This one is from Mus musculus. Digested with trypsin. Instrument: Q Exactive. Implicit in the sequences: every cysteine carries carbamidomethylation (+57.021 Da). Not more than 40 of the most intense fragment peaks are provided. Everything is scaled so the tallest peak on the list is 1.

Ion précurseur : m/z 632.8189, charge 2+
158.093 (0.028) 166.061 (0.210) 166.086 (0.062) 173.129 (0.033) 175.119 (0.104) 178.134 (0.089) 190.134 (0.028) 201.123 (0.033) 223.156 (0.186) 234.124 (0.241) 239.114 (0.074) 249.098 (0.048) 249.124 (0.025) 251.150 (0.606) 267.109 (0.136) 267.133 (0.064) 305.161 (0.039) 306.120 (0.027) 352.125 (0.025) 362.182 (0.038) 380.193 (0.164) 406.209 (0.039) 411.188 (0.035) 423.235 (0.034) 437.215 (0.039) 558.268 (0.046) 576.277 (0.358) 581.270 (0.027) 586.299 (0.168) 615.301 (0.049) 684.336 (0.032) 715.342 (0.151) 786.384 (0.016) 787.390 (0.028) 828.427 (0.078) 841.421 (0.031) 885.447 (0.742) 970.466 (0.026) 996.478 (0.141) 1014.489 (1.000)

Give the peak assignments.
y1 at 175.119, y3 at 423.235, y4 at 586.299, y5 at 715.342, y6 at 828.427, y7 at 885.447, y8 at 1014.489, y9 2+ at 576.277, b2 at 251.150, b3 at 380.193, b4 at 437.215, y1-NH3 at 158.093, y2-NH3 at 305.161, y3-NH3 at 406.209, y8-H2O at 996.478, b3-H2O at 362.182, a2 at 223.156, internal HE-CO at 239.114, internal HE-H2O at 249.098, internal TF at 249.124, internal HE at 267.109

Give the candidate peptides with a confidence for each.
LHEGIEYTFR
Estimated confidence: very high, 99%
Competing matches: nothing close

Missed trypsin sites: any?
It has none.